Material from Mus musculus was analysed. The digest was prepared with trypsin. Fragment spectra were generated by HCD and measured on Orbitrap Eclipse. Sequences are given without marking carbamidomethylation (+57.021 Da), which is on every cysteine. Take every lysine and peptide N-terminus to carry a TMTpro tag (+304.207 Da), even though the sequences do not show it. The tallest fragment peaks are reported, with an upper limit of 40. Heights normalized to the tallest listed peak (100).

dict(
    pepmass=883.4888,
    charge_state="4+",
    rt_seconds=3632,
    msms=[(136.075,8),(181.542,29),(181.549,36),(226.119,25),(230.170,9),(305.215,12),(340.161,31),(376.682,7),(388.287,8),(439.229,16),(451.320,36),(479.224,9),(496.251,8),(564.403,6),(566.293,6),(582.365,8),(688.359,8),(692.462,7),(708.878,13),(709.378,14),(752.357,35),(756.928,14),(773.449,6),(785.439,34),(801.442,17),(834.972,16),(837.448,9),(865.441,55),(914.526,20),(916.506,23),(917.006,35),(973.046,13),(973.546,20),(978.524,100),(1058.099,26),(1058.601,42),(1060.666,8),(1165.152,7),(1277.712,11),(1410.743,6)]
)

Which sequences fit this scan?
#1 M(ox)GGEGLLPQNVGLLYVGGYERPFAQIK (prob. 99%)

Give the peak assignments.
Imm-Y 136.075
int. PQ 226.119
whole tag 305.215
int. PQN 340.161
int. PQNV 439.229
y1 451.320
int. PQNVG 496.251
y2 564.403
b3 566.293
y7++ 582.365
b5-CH4SO 688.359
y3 692.462
b5 752.357
y10++ 756.928
y11++ 785.439
b6-CH4SO 801.442
y12++ 834.972
a6 837.448
b6 865.441
b7-CH4SO 914.526
y13++ 916.506
y13++ 13C 917.006
y14++ 973.046
y14++ 13C 973.546
b7 978.524
y16++ 1058.099
y16++ 13C 1058.601